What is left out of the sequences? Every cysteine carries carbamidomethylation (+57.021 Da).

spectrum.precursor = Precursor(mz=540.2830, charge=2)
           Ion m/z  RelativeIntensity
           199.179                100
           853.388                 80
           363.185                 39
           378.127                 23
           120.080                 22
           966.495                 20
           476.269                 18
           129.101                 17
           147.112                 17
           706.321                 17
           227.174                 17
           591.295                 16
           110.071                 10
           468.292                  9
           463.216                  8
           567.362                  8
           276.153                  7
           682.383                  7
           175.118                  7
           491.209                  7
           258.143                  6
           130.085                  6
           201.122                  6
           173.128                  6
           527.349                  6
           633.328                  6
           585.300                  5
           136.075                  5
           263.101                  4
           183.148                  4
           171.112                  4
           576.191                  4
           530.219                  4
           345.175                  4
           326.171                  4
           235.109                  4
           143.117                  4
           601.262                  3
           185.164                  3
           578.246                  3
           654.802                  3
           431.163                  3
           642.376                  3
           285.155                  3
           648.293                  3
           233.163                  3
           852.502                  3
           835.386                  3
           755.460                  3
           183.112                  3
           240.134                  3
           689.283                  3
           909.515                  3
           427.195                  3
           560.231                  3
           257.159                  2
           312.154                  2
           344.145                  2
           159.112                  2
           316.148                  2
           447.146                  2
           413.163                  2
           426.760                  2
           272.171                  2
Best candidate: IIFDDISEK [99%]
Calculated monoisotopic mass: 1078.5546 Da; Precursor mass error: -3.0 ppm; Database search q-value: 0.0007; Order not fixed by the main ion series: none
Peak annotations: 120.080 Imm-F, 129.101 y(1)-H2O, 130.085 y(1)-NH3, 147.112 y(1), 173.128 int. IS-CO, 183.112 int. IS-H2O, 199.179 a(2), 201.122 int. IS, 227.174 b(2), 258.143 y(2)-H2O, 263.101 int. FD, 276.153 y(2), 316.148 int. DIS, 344.145 int. DDI, 345.175 y(3)-H2O, 363.185 y(3), 378.127 int. FDD, 427.195 y(7)++, 476.269 y(4), 491.209 int. IFDD, 591.295 y(5), 706.321 y(6), 835.386 y(7)-H2O, 853.388 y(7)

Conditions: Protease for the digest: trypsin. Fragment spectra were generated by HCD and measured on Orbitrap Exploris 480.